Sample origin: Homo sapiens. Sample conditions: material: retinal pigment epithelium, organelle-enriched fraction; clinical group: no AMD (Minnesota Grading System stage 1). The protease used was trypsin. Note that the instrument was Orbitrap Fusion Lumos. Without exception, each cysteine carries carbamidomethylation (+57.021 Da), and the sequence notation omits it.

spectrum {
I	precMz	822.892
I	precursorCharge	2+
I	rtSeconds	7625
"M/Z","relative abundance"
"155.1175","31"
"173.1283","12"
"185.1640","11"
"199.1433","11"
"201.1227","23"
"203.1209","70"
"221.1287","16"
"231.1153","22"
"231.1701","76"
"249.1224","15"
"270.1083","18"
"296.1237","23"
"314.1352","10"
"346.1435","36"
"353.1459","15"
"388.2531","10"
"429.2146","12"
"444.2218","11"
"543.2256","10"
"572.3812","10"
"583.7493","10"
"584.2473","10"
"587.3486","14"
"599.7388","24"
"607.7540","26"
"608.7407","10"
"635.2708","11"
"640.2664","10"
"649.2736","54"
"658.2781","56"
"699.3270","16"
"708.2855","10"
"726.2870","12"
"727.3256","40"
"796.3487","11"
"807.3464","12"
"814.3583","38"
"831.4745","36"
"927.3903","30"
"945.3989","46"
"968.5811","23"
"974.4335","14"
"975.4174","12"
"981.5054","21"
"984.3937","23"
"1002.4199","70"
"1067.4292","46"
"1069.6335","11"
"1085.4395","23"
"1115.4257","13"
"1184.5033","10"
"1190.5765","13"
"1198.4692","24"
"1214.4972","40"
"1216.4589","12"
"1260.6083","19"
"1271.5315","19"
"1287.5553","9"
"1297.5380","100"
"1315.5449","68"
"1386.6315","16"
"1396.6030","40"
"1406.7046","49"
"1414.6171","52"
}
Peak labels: TV-CO internal = 173.1283; VV internal = 199.1433; TV internal = 201.1227; a2 = 203.1209; b2 = 231.1153; y2 = 231.1701; GPD internal = 270.1083; PDT-H2O internal = 296.1237; PDT internal = 314.1352; b3 = 346.1435; b11^2 = 607.7540; b12-H2O^2 = 649.2736; b12^2 = 658.2781; a6 = 699.3270; b6 = 727.3256; b7-H2O = 796.3487; b7 = 814.3583; b8-H2O = 927.3903; b8 = 945.3989; b9 = 1002.4199; b11 = 1214.4972; a12 = 1287.5553; b12-H2O = 1297.5380; b12 = 1315.5449; b13-H2O = 1396.6030; b13 = 1414.6171
Shortlist: {"VMDMLHSMGPDTVVI": "almost certain, 99%"}
Chemical formula: C70H117N17O22S3; Cleavages seen: 9 of 14; Measured neutral mass: 1643.769 Da; Specificity: one end was not made by the enzyme; Stretches of unproven order: V1-M2, M4-H6, P10-D11, V14-I15